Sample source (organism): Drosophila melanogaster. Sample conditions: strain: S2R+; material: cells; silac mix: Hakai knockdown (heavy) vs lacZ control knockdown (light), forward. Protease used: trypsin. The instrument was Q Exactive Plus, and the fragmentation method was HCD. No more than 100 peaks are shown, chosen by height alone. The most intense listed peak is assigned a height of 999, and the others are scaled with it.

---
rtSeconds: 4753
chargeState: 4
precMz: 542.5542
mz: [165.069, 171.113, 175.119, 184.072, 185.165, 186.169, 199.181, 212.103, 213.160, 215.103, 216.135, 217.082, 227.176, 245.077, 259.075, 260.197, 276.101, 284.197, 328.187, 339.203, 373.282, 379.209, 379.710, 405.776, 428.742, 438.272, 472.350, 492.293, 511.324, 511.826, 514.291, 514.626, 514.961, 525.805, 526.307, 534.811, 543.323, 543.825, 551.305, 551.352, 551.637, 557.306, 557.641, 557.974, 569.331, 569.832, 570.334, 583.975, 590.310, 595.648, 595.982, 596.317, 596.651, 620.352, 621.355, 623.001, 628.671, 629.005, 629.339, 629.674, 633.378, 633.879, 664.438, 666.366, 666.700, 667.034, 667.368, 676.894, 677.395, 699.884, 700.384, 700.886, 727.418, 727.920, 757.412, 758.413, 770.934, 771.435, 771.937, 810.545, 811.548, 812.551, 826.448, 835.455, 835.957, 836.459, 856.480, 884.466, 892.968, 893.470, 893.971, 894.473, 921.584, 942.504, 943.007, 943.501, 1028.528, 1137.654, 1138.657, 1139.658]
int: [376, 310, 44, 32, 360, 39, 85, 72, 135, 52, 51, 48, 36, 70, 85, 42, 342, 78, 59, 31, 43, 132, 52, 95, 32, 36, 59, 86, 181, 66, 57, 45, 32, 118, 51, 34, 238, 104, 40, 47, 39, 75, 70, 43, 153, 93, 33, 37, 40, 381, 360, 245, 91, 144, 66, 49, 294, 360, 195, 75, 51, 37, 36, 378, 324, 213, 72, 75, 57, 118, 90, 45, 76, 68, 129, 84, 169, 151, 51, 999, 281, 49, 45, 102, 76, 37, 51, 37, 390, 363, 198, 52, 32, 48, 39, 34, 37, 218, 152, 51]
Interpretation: AVLVDESTSKPLAVHQAFVR, very high, 99%
Modified residues: none
Calculated monoisotopic mass: 2166.1797 Da
Precursor mass error: +3.7 ppm
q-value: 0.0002
Organism: Drosophila melanogaster
Measured neutral mass: 2166.188 Da
Order taken from the database: A1-V2, P11-A13, A17-V19
Peak labels: [(175.119, "y1"), (492.293, "y4"), (620.352, "y5"), (757.412, "y6"), (379.209, "y6 2+"), (856.480, "y7"), (428.742, "y7 2+"), (1137.654, "y10"), (569.331, "y10 2+"), (633.378, "y11 2+"), (676.894, "y12 2+"), (727.418, "y13 2+"), (770.934, "y14 2+"), (514.291, "y14 3+"), (835.455, "y15 2+"), (557.306, "y15 3+"), (892.968, "y16 2+"), (595.648, "y16 3+"), (942.504, "y17 2+"), (628.671, "y17 3+"), (666.366, "y18 3+"), (171.113, "b2"), (284.197, "b3"), (826.448, "y15-H2O 2+"), (185.165, "int VL-CO"), (213.160, "int VL"), (215.103, "int VD"), (216.135, "int SK"), (217.082, "int ES"), (245.077, "int DE"), (328.187, "int LVD"), (186.169, "int VL-CO isotope"), (379.710, "y6 2+ isotope"), (514.626, "y14 3+ isotope"), (514.961, "y14 3+ 2nd isotope"), (557.641, "y15 3+ isotope"), (557.974, "y15 3+ 2nd isotope"), (569.832, "y10 2+ isotope"), (570.334, "y10 2+ 2nd isotope"), (595.982, "y16 3+ isotope"), (596.317, "y16 3+ 2nd isotope"), (596.651, "y16 3+ 3rd isotope"), (621.355, "y5 isotope"), (629.005, "y17 3+ isotope"), (629.339, "y17 3+ 2nd isotope"), (629.674, "y17 3+ 3rd isotope"), (633.879, "y11 2+ isotope"), (666.700, "y18 3+ isotope"), (667.034, "y18 3+ 2nd isotope"), (667.368, "y18 3+ 3rd isotope"), (677.395, "y12 2+ isotope"), (727.920, "y13 2+ isotope"), (758.413, "y6 isotope"), (771.435, "y14 2+ isotope"), (771.937, "y14 2+ 2nd isotope"), (835.957, "y15 2+ isotope"), (836.459, "y15 2+ 2nd isotope"), (893.470, "y16 2+ isotope"), (893.971, "y16 2+ 2nd isotope"), (894.473, "y16 2+ 3rd isotope"), (943.007, "y17 2+ isotope"), (943.501, "y17 2+ 2nd isotope"), (1138.657, "y10 isotope"), (1139.658, "y10 2nd isotope")]